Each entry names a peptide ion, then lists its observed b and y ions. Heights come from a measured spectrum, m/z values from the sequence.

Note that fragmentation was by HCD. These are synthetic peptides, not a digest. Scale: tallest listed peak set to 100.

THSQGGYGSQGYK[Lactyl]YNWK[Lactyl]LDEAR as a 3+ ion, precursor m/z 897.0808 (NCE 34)
<peaks>
• mz[175.119]=33 y1
• mz[239.114]=34 b2
• mz[246.156]=34 y2
• mz[326.146]=10 b3
• mz[375.199]=42 y3
• mz[402.217]=2 y6^2+
• mz[454.204]=9 b4
• mz[490.226]=44 y4
• mz[495.256]=5 y7^2+
• mz[511.226]=4 b5
• mz[530.726]=7 b11^2+
• mz[568.247]=12 b6
• mz[603.310]=70 y5
• mz[731.311]=21 b7
• mz[788.332]=15 b8
• mz[793.847]=2 b14^2+
• mz[803.426]=77 y6
• mz[875.364]=9 b9
• mz[989.505]=61 y7
• mz[1003.423]=15 b10
• mz[1060.444]=26 b11
• mz[1103.548]=82 y8
• mz[1222.543]=5 b20^2+
• mz[1223.508]=37 b12
• mz[1266.611]=100 y9
• mz[1294.594]=3 y21^2+
• mz[1423.624]=12 b13
• mz[1466.727]=30 y10
• mz[1586.687]=3 b14
• mz[1629.791]=4 y11
• mz[1686.812]=9 y12
• mz[1700.730]=4 b15
</peaks>

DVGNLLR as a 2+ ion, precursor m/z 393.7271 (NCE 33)
<peaks>
• mz[175.119]=25 y1
• mz[215.103]=7 b2
• mz[272.124]=1 b3
• mz[288.203]=8 y2
• mz[401.287]=6 y3
• mz[515.330]=8 y4
• mz[572.352]=100 y5
• mz[671.420]=1 y6
</peaks>

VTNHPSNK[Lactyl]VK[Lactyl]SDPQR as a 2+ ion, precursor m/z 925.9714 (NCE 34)
<peaks>
• mz[175.119]=14 y1
• mz[400.230]=100 y3
• mz[452.225]=25 b4
• mz[602.289]=8 y5
• mz[636.310]=4 b6
• mz[700.362]=4 y11^2+
• mz[768.892]=4 y12^2+
• mz[802.405]=9 y6
• mz[901.474]=8 y7
• mz[950.469]=5 b8
• mz[1049.537]=5 b9
• mz[1215.633]=7 y9
• mz[1249.654]=6 b10
• mz[1302.665]=10 y10
• mz[1399.718]=84 y11
• mz[1451.713]=14 b12
</peaks>

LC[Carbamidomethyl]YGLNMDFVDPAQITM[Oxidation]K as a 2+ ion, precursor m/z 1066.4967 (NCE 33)
<peaks>
• mz[147.113]=12 y1
• mz[294.148]=18 y2
• mz[395.196]=44 y3
• mz[494.207]=11 b4
• mz[508.280]=24 y4
• mz[636.339]=12 y5
• mz[707.376]=6 y6
• mz[804.428]=100 y7
• mz[919.455]=30 y8
• mz[1018.524]=9 y9
• mz[1165.592]=14 y10
• mz[1280.619]=15 y11
• mz[1411.660]=11 y12
• mz[1525.703]=11 y13
</peaks>

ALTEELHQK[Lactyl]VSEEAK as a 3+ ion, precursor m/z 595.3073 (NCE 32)
<peaks>
• mz[147.113]=32 y1
• mz[185.128]=50 b2
• mz[218.150]=37 y2
• mz[282.137]=1 y5^2+
• mz[286.176]=8 b3
• mz[347.193]=13 y3
• mz[397.706]=1 b7^2+
• mz[415.219]=2 b4
• mz[476.235]=6 y4
• mz[495.759]=2 y8^2+
• mz[544.261]=2 b5
• mz[561.793]=1 b9^2+
• mz[563.267]=23 y5
• mz[564.288]=30 y9^2+
• mz[611.327]=1 b10^2+
• mz[620.830]=16 y10^2+
• mz[662.336]=12 y6
• mz[685.352]=20 y11^2+
• mz[749.873]=21 y12^2+
• mz[783.886]=1 b13^2+
• mz[794.404]=1 b7
• mz[800.397]=100 y13^2+
• mz[819.404]=2 b14^2+
• mz[856.939]=4 y14^2+
• mz[862.452]=14 y7
• mz[922.463]=1 b8
• mz[990.510]=12 y8
• mz[1122.579]=1 b9
• mz[1127.569]=13 y9
• mz[1240.653]=2 y10
• mz[1369.696]=1 y11
</peaks>

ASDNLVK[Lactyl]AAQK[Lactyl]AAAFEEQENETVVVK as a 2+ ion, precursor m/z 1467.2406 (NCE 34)
<peaks>
• mz[147.113]=28 y1
• mz[159.076]=8 b2
• mz[246.181]=36 y2
• mz[345.250]=47 y3
• mz[388.146]=28 b4
• mz[444.318]=25 y4
• mz[501.230]=100 b5
• mz[545.366]=37 y5
• mz[600.299]=32 b6
• mz[674.408]=16 y6
• mz[788.451]=24 y7
• mz[800.415]=36 b7
• mz[871.452]=30 b8
• mz[917.494]=25 y8
• mz[942.489]=31 b9
• mz[1045.552]=29 y9
• mz[1070.548]=15 b10
• mz[1174.595]=25 y10
• mz[1270.664]=23 b11
• mz[1303.638]=42 y11
• mz[1450.706]=47 y12
• mz[1521.743]=51 y13
• mz[1592.780]=37 y14
• mz[1663.817]=38 y15
• mz[1863.933]=14 y16
</peaks>

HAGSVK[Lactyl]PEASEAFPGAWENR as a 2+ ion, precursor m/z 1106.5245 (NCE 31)
<peaks>
• mz[175.119]=15 y1
• mz[209.103]=36 b2
• mz[266.125]=11 b3
• mz[289.162]=15 y2
• mz[353.157]=13 b4
• mz[418.204]=2 y3
• mz[452.225]=21 b5
• mz[604.284]=4 y4
• mz[652.341]=100 b6
• mz[675.321]=5 y5
• mz[780.857]=1 y14^2+
• mz[829.395]=44 y7
• mz[878.437]=5 b8
• mz[880.916]=2 y15^2+
• mz[949.474]=11 b9
• mz[976.464]=14 y8
• mz[1002.477]=1 y18^2+
• mz[1036.506]=1 b10
• mz[1047.501]=7 y9
• mz[1165.548]=1 b11
• mz[1176.543]=5 y10
• mz[1236.585]=8 b12
• mz[1263.575]=10 y11
• mz[1334.612]=15 y12
• mz[1383.654]=8 b13
• mz[1463.655]=5 y13
• mz[1560.708]=67 y14
• mz[1608.765]=1 b16
• mz[1760.824]=7 y15
• mz[1794.845]=3 b17
• mz[1859.892]=2 y16
• mz[1923.887]=1 b18
• mz[1946.924]=4 y17
</peaks>

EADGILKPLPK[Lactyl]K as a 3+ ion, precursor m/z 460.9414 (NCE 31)
<peaks>
• mz[147.113]=15 y1
• mz[201.087]=2 b2
• mz[222.644]=11 y3^2+
• mz[327.713]=10 y5^2+
• mz[347.229]=17 y2
• mz[373.135]=1 b4
• mz[391.760]=12 y6^2+
• mz[444.282]=100 y3
• mz[448.302]=5 y7^2+
• mz[486.219]=1 b5
• mz[504.844]=4 y8^2+
• mz[533.355]=17 y9^2+
• mz[557.366]=8 y4
• mz[590.869]=17 y10^2+
• mz[599.304]=1 b6
• mz[626.387]=4 y11^2+
• mz[654.419]=67 y5
• mz[727.398]=1 b7
• mz[782.513]=7 y6
• mz[895.598]=4 y7
</peaks>